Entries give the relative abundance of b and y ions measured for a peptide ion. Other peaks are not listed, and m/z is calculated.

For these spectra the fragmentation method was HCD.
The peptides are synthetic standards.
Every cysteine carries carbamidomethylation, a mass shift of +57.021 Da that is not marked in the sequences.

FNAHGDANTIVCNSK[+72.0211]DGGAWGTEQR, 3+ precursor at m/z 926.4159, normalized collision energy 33
175.12  21 y1
262.12  4 b2
303.18  37 y2
333.16  2 b3
414.18  2 b8^2
432.22  19 y3
464.70  14 b9^2
470.21  13 b4
521.24  4 b10^2
527.24  5 b5
533.27  13 y4
590.29  88 y5
642.26  10 b6
713.30  13 b7
776.37  66 y6
827.34  23 b8
847.41  25 y7
904.43  30 y8
928.39  55 b9
961.45  100 y9
1041.47  45 b10
1076.48  99 y10
1140.54  46 b11
1276.59  32 y11
1363.62  24 y12
1477.67  15 y13

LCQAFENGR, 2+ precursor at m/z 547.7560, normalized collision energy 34
175.12  11 y1
232.14  7 y2
238.12  1 y4^2
274.12  37 b2
311.65  1 y5^2
346.18  22 y3
347.17  1 y6^2
411.20  1 y7^2
473.22  3 b4
475.23  24 y4
491.21  4 y8^2
622.29  52 y5
693.33  82 y6
821.39  100 y7
981.42  18 y8

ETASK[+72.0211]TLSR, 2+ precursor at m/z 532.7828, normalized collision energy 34
175.12  38 y1
231.10  11 b2
262.15  37 y2
338.70  5 y5^2
375.24  27 y3
382.22  6 y6^2
476.28  100 y4
676.40  43 y5
763.43  76 y6
834.47  64 y7
935.52  5 y8

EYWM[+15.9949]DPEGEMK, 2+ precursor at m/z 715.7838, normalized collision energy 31
147.11  24 y1
278.15  25 y2
293.11  11 b2
345.66  1 y6^2
403.17  1 y7^2
407.20  4 y3
464.22  23 y4
476.69  1 y8^2
479.19  6 b3
569.73  8 y9^2
593.26  4 y5
626.23  1 b4
651.26  2 y10^2
690.31  100 y6
741.25  1 b5
805.34  44 y7
838.31  1 b6
952.38  27 y8
1024.37  1 b8
1138.45  13 y9
1153.41  1 b9
1301.52  1 y10

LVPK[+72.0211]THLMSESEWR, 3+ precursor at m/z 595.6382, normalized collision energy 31
175.12  20 y1
213.16  31 b2
306.19  1 b5^2
310.21  1 b3
361.20  27 y2
462.70  1 y7^2
490.24  6 y3
577.27  16 y4
587.77  4 y9^2
638.29  9 y10^2
706.32  7 y5
738.35  13 y11^2
786.88  100 y12^2
793.35  42 y6
836.41  1 y13^2
924.39  31 y7
1037.47  13 y8
1174.53  9 y9
1275.58  16 y10
1475.69  1 y11

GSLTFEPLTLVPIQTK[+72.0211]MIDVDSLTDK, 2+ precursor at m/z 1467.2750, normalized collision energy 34
147.11  12 y1
359.19  22 b4
563.30  36 y5
635.30  24 b6
678.33  29 y6
777.40  43 y7
845.44  14 b8
892.43  61 y8
1005.51  47 y9
1136.55  38 y10
1336.67  17 y11
1437.71  17 y12
1775.91  100 y15
1874.98  24 y16

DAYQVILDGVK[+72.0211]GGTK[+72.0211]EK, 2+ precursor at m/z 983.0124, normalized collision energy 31
147.11  17 y1
187.07  8 b2
276.16  17 y2
350.13  50 b3
476.27  26 y3
478.19  76 b4
577.26  66 b5
577.32  15 y4
634.34  22 y5
690.35  18 b6
691.36  100 y6
744.42  2 y13^2
745.38  4 b14^2
803.43  7 b7
845.44  3 b15^2
889.98  4 y15^2
891.48  61 y7
918.46  2 b8
975.48  7 b9
990.55  15 y8
1047.57  49 y9
1074.55  4 b10
1162.59  64 y10
1275.68  57 y11
1388.76  56 y12
1487.83  14 y13
1615.89  5 y14

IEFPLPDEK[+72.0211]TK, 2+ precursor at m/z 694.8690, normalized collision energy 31
147.11  16 y1
243.13  100 b2
248.16  2 y2
390.20  7 b3
395.20  15 y6^2
448.28  5 y3
451.75  4 y7^2
487.26  3 b4
500.27  8 y8^2
571.29  6 b9^2
573.81  27 y9^2
577.32  9 y4
621.82  1 b10^2
692.35  6 y5
789.40  90 y6
902.48  11 y7
999.54  48 y8
1141.58  1 b9
1146.60  14 y9

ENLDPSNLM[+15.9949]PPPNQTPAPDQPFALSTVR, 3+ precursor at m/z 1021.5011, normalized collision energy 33
175.12  15 y1
244.09  15 b2
274.19  2 y2
357.18  5 b3
375.24  2 y3
462.27  13 y4
472.20  3 b4
575.35  8 y5
615.83  17 y11^2
646.39  6 y6
656.29  4 b6
699.87  8 y13^2
793.46  8 y7
883.42  8 b8
890.51  50 y8
919.97  5 y17^2
968.50  54 y18^2
1017.03  62 y19^2
1018.57  42 y9
1030.45  20 b9
1133.59  12 y10
1230.65  55 y11
1301.68  11 y12
1398.74  100 y13
1499.79  9 y14
1838.94  4 y17

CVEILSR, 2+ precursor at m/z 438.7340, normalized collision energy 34
175.12  100 y1
260.11  13 b2
262.15  9 y2
375.24  22 y3
389.15  7 b3
488.32  33 y4
617.36  71 y5
702.35  19 b6
716.43  13 y6

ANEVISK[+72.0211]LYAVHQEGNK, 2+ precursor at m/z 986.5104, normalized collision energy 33
147.11  7 y1
186.09  52 b2
315.13  100 b3
414.20  63 b4
447.22  13 y4
527.28  9 b5
575.28  24 y5
712.34  59 y6
723.37  13 y12^2
811.41  14 y7
814.43  9 b7
882.44  35 y8
1045.51  53 y9
1158.59  44 y10
1358.71  21 y11
1445.74  49 y12
1558.82  27 y13

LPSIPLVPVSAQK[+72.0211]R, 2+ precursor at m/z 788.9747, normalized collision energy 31
175.12  10 y1
211.14  35 b2
298.18  59 b3
375.24  5 y2
411.26  22 b4
429.25  7 y7^2
478.78  4 y8^2
503.29  1 y3
508.31  2 b5
574.33  1 y4
583.85  3 y10^2
621.40  3 b6
640.39  1 y11^2
661.36  3 y5
720.47  3 b7
732.43  2 y13^2
760.43  2 y6
857.48  72 y7
956.55  10 y8
1069.64  7 y9
1166.69  100 y10
1279.77  1 y11
1366.81  6 y12
1463.86  1 y13